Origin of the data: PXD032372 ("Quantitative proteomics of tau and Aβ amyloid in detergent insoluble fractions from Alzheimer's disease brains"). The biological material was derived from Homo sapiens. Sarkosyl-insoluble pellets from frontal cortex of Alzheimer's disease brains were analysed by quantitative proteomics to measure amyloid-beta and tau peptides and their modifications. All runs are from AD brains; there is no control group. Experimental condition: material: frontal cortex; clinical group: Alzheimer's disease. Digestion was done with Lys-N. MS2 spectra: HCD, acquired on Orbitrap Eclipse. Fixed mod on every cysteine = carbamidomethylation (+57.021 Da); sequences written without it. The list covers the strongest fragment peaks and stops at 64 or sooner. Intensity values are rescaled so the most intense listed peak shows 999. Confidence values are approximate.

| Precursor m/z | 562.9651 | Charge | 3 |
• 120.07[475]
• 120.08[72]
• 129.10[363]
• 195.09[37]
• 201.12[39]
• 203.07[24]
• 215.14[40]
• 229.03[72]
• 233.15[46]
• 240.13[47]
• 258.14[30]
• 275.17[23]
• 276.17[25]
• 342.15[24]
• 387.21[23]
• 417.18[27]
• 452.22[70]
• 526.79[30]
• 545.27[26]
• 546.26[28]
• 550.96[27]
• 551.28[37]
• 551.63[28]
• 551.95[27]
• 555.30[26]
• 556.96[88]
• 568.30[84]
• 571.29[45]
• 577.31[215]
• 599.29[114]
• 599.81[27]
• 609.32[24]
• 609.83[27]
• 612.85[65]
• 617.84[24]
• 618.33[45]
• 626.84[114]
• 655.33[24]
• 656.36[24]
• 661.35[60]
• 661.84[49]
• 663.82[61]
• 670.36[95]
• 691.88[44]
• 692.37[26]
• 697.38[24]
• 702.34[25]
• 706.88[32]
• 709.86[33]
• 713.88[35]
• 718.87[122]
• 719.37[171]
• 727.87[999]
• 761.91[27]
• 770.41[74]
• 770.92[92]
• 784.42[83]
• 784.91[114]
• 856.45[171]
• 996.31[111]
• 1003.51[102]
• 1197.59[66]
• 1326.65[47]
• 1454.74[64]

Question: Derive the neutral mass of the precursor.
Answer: 1685.873 Da, found by subtracting 1.00728 from the m/z and multiplying the difference by 3.

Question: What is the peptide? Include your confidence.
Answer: KEGHFPRVTTVSDLT (99%)

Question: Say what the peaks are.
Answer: 120.07 -> y1, 120.08 -> F immonium, 195.09 -> int(GH), 201.12 -> int(VT), 203.07 -> int(SD), 215.14 -> y2-H2O, 233.15 -> y2, 240.13 -> b2-H2O, 258.14 -> b2, 342.15 -> int(GHF), 452.22 -> b4, 526.79 -> b9++, 556.96 -> precursor-H2O+++, 568.30 -> b10-H2O++, 577.31 -> b10++, 599.29 -> b5, 609.83 -> y11-NH3++, 617.84 -> b11-H2O++, 618.33 -> y11++, 626.84 -> b11++, 661.35 -> b12-H2O++, 661.84 -> b12-NH3++, 670.36 -> b12++, 706.88 -> y13-NH3++, 718.87 -> b13-H2O++, 719.37 -> b13-NH3++, 727.87 -> b13++, 784.42 -> b14++, 1454.74 -> b13